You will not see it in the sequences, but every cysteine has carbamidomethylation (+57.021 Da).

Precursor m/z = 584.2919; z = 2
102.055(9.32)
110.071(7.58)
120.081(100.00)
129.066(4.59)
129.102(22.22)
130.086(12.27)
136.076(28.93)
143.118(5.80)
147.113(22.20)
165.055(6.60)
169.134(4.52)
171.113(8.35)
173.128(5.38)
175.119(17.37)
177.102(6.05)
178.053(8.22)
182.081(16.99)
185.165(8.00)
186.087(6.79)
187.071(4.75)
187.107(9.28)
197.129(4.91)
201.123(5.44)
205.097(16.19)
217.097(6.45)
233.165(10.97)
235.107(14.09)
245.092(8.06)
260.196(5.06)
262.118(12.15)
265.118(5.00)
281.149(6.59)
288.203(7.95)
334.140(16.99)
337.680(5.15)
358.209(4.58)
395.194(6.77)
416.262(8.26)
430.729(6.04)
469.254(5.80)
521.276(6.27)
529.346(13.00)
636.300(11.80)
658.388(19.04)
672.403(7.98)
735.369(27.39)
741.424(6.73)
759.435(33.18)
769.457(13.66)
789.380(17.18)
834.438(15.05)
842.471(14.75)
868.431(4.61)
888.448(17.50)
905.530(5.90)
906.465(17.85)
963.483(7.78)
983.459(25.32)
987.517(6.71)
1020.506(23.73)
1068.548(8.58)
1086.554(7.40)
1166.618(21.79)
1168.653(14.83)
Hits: {"FNM(ox)TELQLR": 0.90}
Modified residues: oxidation on M3; Calculated mass: 1166.5754 Da; Mass error: -5.3 ppm; Cleavages seen: 8 of 8; Order not shown by the fragments: none
Peak labels:
- 120.081: Imm-F
- 759.435: y6
- 1020.506: y8
- 658.388: y5
- 906.465: y7
- 175.119: y1
- 842.471: y7-64
- 529.346: y4
- 262.118: b2
- 102.055: Imm-E
- 416.262: y3
- 245.092: b2-17
- 288.203: y2
- 741.424: y6-18

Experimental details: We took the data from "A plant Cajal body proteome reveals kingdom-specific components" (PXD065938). The sample was obtained from Nicotiana benthamiana. Sample details: material: leaf nuclear fractions and isolated Cajal bodies; extract: fluorescence-activated sorted nuclei and particles, crosslink reversed; method: label-free, Orbitrap Exploris 480, top20 HCD; pooled peak list. The proteins were cleaved with trypsin. Fragments with a clear isotope pattern were recalculated as singly charged ions.